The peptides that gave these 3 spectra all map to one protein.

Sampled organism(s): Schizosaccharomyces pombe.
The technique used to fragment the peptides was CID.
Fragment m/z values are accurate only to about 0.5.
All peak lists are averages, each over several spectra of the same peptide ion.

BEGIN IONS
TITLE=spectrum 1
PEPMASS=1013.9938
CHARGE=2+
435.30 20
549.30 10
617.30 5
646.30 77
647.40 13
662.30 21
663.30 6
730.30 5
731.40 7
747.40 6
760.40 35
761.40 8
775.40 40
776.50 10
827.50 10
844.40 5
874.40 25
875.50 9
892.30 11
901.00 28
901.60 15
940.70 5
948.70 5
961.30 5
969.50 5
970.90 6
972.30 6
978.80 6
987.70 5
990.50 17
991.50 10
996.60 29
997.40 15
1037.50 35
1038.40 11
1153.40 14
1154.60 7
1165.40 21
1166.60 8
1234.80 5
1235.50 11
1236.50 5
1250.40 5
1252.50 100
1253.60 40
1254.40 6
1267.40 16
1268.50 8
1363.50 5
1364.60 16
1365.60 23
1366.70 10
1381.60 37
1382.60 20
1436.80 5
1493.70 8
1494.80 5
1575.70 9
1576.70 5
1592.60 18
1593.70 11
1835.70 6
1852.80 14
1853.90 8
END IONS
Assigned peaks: y3 435.30 | y4 549.30 | y5 646.30 | y6 760.40 | y7 874.40 | y8 1037.50 | y9 1165.40 | y10 1252.50 | y11 1365.60 | y12 1436.80 | y13 1493.70 | y14^2 827.50 | y15^2 901.00 | b6 662.30 | b7 775.40 | b9 990.50 | b10 1153.40 | b12 1381.60 | b14 1592.60 | b16 1852.80 | y10-NH3 1235.50 | b8-H2O 844.40 | b11-NH3 1250.40 | b12-H2O 1363.50 | b12-NH3 1364.60 | b14-NH3 1575.70 | b16-NH3 1835.70 | y5 13C 647.40 | b6 13C 663.30 | y6 13C 761.40 | b7 13C 776.50 | y7 13C 875.50 | b9 13C 991.50 | y8 13C 1038.40 | b10 13C 1154.60 | y9 13C 1166.60 | y10-NH3 13C 1236.50 | y10 13C 1253.60 | y11 13C 1366.70 | b12 13C 1382.60 | y13 13C 1494.80 | b14-NH3 13C 1576.70 | b14 13C 1593.70 | b16 13C 1853.90
Top candidate: IIFC(+57.02)GAISQYNNPNPYR
P(correct): 99%

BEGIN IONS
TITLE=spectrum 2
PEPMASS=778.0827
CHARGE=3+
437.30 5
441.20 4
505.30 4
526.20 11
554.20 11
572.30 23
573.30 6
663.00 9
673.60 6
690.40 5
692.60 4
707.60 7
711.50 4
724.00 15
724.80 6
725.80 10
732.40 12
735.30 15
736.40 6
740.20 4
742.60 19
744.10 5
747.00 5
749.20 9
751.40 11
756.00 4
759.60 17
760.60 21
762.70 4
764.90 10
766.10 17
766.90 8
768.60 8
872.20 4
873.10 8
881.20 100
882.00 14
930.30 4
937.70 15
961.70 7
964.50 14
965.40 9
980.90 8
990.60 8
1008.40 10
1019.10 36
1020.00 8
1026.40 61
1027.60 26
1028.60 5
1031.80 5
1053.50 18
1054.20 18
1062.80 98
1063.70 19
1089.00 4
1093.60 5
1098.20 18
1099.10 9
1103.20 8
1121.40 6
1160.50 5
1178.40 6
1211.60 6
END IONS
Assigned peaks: y5 505.30 | y9 1026.40 | y11 1211.60 | y12^2 663.00 | y16^2 881.20 | y17^2 937.70 | y18^2 1019.10 | y19^2 1062.80 | y20^2 1098.20 | y20^3 732.40 | b5 572.30 | b7 766.10 | b10 1121.40 | b11 1178.40 | y19-H2O^2 1053.50 | b5-H2O 554.20 | b11-H2O 1160.50 | b9 or b18^2 1008.40 | b5 13C 573.30 | b7 13C 766.90 | y9 13C 1027.60
Top candidate: HASYIPPLELGKPFYNSTVAK
P(correct): 99%

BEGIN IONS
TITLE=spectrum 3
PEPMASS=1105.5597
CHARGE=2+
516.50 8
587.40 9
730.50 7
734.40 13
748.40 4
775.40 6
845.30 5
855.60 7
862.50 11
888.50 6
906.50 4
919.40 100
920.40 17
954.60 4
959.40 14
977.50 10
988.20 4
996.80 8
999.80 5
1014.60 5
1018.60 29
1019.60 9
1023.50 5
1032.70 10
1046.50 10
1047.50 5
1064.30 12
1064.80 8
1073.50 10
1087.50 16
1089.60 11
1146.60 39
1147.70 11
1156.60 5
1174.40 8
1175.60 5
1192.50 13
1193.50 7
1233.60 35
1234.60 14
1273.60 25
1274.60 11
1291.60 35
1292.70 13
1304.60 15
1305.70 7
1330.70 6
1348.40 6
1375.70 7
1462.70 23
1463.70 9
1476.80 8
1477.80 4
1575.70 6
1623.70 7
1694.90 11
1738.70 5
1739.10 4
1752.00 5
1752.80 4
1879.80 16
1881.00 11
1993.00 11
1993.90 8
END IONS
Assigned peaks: y5 516.50 | y6 587.40 | y7 734.40 | y8 862.50 | y9 919.40 | y10 1018.60 | y11 1089.60 | y12 1146.60 | y13 1233.60 | y14 1304.60 | y15 1375.70 | y16 1462.70 | y17 1575.70 | y18 1738.70 | b7 748.40 | b9 906.50 | b10 977.50 | b11 1064.30 | b13 1192.50 | b14 1291.60 | b16 1476.80 | b17 1623.70 | b18 1694.90 | b19 1752.00 | b20 1879.80 | b21 1993.00 | y8-NH3 845.30 | y21-H2O^2 1032.70 | b7-H2O 730.50 | b9-H2O 888.50 | b10-H2O 959.40 | b11-H2O 1046.50 | b13-H2O 1174.40 | b14-H2O 1273.60 | b15-H2O 1330.70 | y9 13C 920.40 | y10 13C 1019.60 | b11-H2O 13C 1047.50 | y12 13C 1147.70 | b13-H2O 13C 1175.60 | b13 13C 1193.50 | y13 13C 1234.60 | b14-H2O 13C 1274.60 | b14 13C 1292.70 | y14 13C 1305.70 | y16 13C 1463.70 | b16 13C 1477.80 | b19 13C 1752.80 | b20 13C 1881.00 | b21 13C 1993.90
Top candidate: AGETIYISAASGAVGQM(+15.99)AGQLAK
P(correct): 99%

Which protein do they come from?
Zinc-type alcohol dehydrogenase-like protein PB24D3.08c (SPAPB24D3.08c, Q9C0Y6).

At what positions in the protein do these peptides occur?
HASYIPPLELGKPFYNSTVAK (68-88), AGETIYISAASGAVGQMAGQLAK (160-182), IIFCGAISQYNNPNPYR (254-270).

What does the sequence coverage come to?
61 of its 349 residues (17%).